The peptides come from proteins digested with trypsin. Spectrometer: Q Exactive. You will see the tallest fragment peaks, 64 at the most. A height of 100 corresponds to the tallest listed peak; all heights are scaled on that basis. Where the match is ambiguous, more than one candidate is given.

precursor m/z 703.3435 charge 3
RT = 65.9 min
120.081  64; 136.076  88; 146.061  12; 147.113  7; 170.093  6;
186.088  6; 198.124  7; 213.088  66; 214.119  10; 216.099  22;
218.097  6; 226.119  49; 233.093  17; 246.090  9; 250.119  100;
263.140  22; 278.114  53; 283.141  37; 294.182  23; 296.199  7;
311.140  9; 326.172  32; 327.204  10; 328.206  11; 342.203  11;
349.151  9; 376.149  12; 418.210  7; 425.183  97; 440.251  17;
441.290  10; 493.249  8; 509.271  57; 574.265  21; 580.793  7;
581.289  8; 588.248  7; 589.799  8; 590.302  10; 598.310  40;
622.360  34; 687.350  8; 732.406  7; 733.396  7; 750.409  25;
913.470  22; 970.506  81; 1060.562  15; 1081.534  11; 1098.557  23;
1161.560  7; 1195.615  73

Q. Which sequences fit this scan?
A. NYFYPDLPQGYQISQFK [0.99]

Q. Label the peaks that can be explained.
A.
ion	m/z
y1	147.113
y2	294.182
y4	509.271
y5	622.360
y6	750.409
y7	913.470
y8	970.506
y9	1098.557
y10	1195.615
y10²⁺	598.310
b2	278.114
b3	425.183
b4	588.248
y6-H2O	732.406
y6-NH3	733.396
y9-NH3	1081.534
y10-NH3²⁺	589.799
a2	250.119
internal QG	186.088
internal PQ-CO	198.124
internal PD	213.088
internal SQ	216.099
internal PQ	226.119
internal PQG	283.141
internal YF	311.140
internal PDL	326.172
internal QGY	349.151
internal YPD	376.149
internal PQGYQ	574.265
internal PQGYQI	687.350
immonium F	120.081
immonium Y	136.076
y10-NH3²⁺+i	590.302

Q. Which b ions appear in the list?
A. b2, b3 and b4.

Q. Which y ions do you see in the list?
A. y1, y2, y4, y5, y6, y7, y8, y9 and y10.